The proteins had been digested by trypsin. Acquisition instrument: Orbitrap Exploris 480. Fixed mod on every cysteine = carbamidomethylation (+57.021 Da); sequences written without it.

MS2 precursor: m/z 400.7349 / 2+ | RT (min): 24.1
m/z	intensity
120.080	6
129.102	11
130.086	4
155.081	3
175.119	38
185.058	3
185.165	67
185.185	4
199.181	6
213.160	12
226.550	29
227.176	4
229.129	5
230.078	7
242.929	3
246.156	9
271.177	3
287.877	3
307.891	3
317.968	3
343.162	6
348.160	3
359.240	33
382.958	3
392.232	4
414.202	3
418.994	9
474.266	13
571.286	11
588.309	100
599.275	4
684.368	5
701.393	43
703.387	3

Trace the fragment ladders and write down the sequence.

Since the precursor at m/z 400.7349 has charge 2+, its neutral mass is 799.455 Da.

y ions: C-terminus first, starting mass water plus a proton (19.018):
y1 175.119: +156.101 = R
y2 246.156: +71.037 = A
y3 359.240: +113.084 = L/I
y4 474.266: +115.026 = D
y5 588.309: +114.043 = N
y6 701.393: +113.084 = L/I
MH+ exceeds the last y ion by 99.07, corresponding to V

Record: peptide VLNDLAR, matched; mass 799.455 Da, calculated. The mass differences alone cannot distinguish L from I.

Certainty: 0.99
Annotated peaks:
y1+: 175.119
a2+: 185.165
b2+: 213.160
y2-NH3+: 229.129
internal ND: 230.078
y2+: 246.156
internal LND: 343.162
y3+: 359.240
y4+: 474.266
y5-NH3+: 571.286
y5+: 588.309
y6-NH3+: 684.368
y6+: 701.393